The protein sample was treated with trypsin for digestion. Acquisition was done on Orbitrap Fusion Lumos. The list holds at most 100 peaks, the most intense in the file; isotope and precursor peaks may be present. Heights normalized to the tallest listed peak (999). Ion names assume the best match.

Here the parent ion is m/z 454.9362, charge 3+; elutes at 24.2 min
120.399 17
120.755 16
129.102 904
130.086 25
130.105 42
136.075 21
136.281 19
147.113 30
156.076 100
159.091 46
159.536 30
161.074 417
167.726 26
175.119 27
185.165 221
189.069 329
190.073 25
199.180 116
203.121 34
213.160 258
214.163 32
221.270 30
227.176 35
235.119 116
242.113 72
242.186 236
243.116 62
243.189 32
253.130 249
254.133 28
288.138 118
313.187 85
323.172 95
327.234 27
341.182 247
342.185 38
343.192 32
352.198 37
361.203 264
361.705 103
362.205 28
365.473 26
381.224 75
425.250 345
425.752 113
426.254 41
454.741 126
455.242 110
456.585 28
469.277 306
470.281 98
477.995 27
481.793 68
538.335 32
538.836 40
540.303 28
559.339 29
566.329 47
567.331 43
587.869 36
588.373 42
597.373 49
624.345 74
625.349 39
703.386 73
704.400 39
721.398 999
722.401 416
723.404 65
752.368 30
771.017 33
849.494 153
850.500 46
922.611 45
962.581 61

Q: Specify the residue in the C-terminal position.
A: H (histidine).

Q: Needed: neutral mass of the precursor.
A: The value is 1361.787 Da, the product of (m/z − 1.00728) and 3.

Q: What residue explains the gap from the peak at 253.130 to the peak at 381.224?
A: Difference 128.094, in line with lysine (K) (residue mass 128.095).

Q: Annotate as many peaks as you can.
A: [(156.076, "y1"), (253.130, "y2"), (381.224, "y3"), (624.345, "y6"), (721.398, "y7"), (361.203, "y7²⁺"), (849.494, "y8"), (425.250, "y8²⁺"), (962.581, "y9"), (481.793, "y9²⁺"), (538.335, "y10²⁺"), (587.869, "y11²⁺"), (189.069, "b2"), (288.138, "b3"), (235.119, "y2-H2O"), (703.386, "y7-H2O"), (352.198, "y7-H2O²⁺"), (313.187, "b6-NH3²⁺"), (161.074, "a2"), (185.165, "internal-VI-CO"), (199.180, "internal-II-CO"), (213.160, "internal-VI"), (227.176, "internal-II"), (242.113, "internal-PGS"), (242.186, "internal-IK"), (341.182, "internal-PGSV"), (469.277, "internal-PGSVK"), (566.329, "internal-PGSVKP"), (190.073, "b2 M+1"), (214.163, "internal-VI M+1"), (243.189, "internal-IK M+1"), (254.133, "y2 M+1"), (342.185, "internal-PGSV M+1"), (361.705, "y7²⁺ M+1"), (362.205, "y7²⁺ M+2"), (425.752, "y8²⁺ M+1"), (426.254, "y8²⁺ M+2"), (470.281, "internal-PGSVK M+1"), (538.836, "y10²⁺ M+1"), (588.373, "y11²⁺ M+1"), (625.349, "y6 M+1"), (722.401, "y7 M+1"), (723.404, "y7 M+2"), (850.500, "y8 M+1")]

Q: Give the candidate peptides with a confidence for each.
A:
1. GMVIIKPGSVKPH	0.99

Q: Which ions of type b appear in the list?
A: b2 and b3.

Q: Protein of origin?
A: Elongation factor Tu (tuf, A5FIJ9), residues 291 to 303.

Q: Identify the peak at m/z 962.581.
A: The peak at m/z 962.581 belongs to y9, i.e. the last 9 residues (IKPGSVKPH), charge 1+.

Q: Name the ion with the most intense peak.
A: m/z 721.398, ion y7, the last 7 residues (PGSVKPH), charge 1+.